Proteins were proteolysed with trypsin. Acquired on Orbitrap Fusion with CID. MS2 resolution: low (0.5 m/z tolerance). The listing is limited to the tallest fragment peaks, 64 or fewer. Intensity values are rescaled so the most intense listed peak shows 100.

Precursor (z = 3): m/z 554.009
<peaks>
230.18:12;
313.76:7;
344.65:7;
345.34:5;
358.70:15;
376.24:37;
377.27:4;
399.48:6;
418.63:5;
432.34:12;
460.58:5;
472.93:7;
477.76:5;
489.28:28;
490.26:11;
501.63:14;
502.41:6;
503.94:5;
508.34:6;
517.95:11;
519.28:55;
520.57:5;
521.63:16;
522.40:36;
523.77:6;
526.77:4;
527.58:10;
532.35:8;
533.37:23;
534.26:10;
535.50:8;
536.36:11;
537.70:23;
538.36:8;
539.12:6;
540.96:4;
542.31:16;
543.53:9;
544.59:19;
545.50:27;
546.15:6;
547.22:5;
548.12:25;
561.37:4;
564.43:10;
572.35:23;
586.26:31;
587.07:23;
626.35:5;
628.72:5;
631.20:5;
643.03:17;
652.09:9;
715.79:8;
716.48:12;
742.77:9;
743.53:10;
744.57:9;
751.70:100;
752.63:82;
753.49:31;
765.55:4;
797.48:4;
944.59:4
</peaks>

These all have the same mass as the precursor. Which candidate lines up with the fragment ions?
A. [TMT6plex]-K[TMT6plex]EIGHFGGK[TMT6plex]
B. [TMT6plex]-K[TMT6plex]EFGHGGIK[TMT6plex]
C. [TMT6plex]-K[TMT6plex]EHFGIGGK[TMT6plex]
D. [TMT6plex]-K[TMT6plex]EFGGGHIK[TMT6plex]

Option D. Matched b and y ions by option: 10 for A, 15 for B, 10 for C and 17 for D.

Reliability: 99%
Explained peaks: 376.24: y(1) | 626.35: y(3) | 313.76: y(3)^2 | 797.48: y(6) | 399.48: y(6)^2 | 944.59: y(7) | 472.93: y(7)^2 | 537.70: y(8)^2 | 716.48: b(2) | 432.34: b(3)^2 | 517.95: b(6)^2 | 586.26: b(7)^2 | 643.03: b(8)^2 | 358.70: b(2)^2 or y(8)^3 | 489.28: y(2) or b(5)^2 | 548.12: parent-H2O^3 | 377.27: y(1) M+1